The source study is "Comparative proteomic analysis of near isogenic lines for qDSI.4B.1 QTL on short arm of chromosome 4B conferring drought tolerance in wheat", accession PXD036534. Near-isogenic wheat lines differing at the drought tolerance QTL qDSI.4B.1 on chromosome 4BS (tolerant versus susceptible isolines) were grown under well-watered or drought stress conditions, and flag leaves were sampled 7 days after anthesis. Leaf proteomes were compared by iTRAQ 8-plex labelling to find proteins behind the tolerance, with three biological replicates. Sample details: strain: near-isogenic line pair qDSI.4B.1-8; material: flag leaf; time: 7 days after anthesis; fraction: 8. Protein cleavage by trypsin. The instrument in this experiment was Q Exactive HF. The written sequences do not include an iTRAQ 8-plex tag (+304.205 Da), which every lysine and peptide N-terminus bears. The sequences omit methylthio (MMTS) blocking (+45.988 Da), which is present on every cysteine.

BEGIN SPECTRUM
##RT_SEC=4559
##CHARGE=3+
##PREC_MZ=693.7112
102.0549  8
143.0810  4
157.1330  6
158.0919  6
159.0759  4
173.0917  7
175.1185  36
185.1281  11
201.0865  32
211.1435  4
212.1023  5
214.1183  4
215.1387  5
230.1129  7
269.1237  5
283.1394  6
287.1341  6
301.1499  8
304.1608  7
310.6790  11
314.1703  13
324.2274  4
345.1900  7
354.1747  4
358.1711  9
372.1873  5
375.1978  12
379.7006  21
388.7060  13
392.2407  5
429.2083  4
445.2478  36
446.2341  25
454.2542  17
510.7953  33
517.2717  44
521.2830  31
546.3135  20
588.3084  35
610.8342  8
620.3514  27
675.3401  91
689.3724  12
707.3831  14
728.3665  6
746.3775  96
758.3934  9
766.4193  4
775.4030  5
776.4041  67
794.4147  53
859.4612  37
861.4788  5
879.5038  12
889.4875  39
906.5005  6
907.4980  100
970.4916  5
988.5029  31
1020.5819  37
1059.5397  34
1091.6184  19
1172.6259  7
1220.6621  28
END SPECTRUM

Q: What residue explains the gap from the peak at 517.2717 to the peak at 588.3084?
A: gap=71.0367; residue=alanine (A); residue mass=71.0371

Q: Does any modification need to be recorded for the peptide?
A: No modifications to list.

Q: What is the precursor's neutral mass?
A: Using (m/z − 1.00728) × 3, the mass is 2078.112 Da.

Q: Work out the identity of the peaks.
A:
175.12	y1
304.16	y2
375.20	y3
446.23	y4
517.27	y5
588.31	y6
675.34	y7
746.38	y8
859.46	y9
988.50	y10
1059.54	y11
1172.63	y12
392.24	b1
521.28	b2
620.35	b3
707.38	b4
794.41	b5
907.50	b6
1020.58	b7
1091.62	b8
1220.66	b9
158.09	y1-NH3
287.13	y2-NH3
358.17	y3-NH3
429.21	y4-NH3
728.37	y8-H2O
970.49	y10-H2O
689.37	b4-H2O
776.40	b5-H2O
889.49	b6-H2O
766.42	a5
879.50	a6
143.08	internal-AA
157.13	internal-IA-CO
159.08	internal-AS
173.09	internal-AE-CO
185.13	internal-IA
201.09	internal-AE
212.10	internal-ASA-H2O
214.12	internal-AAA
230.11	internal-ASA
301.15	internal-ASAA
314.17	internal-IAE
102.05	Imm-E

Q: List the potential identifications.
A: SEVSSLIAELASAAAAER
Confidence: 99%

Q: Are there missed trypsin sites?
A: Count: 0.

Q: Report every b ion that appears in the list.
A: b1, b2, b3, b4, b5, b6, b7, b8 and b9.

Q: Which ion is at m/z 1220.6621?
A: The signal at m/z 1220.6621 is annotated b9: the first 9 residues (SEVSSLIAE), charge 1+.

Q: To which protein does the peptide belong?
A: Uncharacterized protein (LOC123149947, A0A3B6RTF9), residues 233 to 250 (other genes whose proteins hold it: 3).